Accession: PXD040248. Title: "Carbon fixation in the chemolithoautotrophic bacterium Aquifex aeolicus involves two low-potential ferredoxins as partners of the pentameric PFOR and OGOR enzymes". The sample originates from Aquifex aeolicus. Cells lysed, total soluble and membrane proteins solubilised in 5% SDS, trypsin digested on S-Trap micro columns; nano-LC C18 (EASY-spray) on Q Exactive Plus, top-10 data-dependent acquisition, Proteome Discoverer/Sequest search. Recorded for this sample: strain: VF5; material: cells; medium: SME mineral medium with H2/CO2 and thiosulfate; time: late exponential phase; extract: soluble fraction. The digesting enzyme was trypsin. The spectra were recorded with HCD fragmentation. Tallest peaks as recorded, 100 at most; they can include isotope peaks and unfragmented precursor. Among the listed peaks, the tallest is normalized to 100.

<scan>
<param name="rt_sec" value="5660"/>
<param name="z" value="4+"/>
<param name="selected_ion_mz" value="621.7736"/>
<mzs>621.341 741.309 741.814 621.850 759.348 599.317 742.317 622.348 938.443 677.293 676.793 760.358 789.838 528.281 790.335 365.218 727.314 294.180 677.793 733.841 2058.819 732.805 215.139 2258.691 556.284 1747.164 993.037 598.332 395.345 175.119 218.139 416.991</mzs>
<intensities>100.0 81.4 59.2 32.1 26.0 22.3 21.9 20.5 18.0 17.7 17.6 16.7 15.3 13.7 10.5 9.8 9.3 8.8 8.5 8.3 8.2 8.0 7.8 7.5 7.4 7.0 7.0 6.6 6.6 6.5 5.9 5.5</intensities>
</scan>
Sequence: TGEEEVRHPSDDEPFC[Carbamidomethyl]AYAFK
Certainty: 0.90
PTMs: carbamidomethylation on C16
Elemental formula: C108H154N28O38S
Monoisotopic mass: 2483.0700 Da
Cleavages seen: 8 of 20
Protein match: Elongation factor G (fusA, O66428)
Location: 299-319
Taxon: Aquifex aeolicus
Measured neutral mass: 2483.065 Da
Order not fixed by the main ion series: T1-D12, F20-K21
Marked peaks: b13²⁺ 741.31, b13²⁺ M+1 741.81, y6 759.35, y5 599.32, b13²⁺ M+2 742.32, b12²⁺ M+1 677.29, b12²⁺ 676.79, y6 M+1 760.36, b14²⁺ 789.84, y4 528.28, b14²⁺ M+1 790.34, y3 365.22, y2 294.18, b12²⁺ M+2 677.79, b13-NH3²⁺ 732.81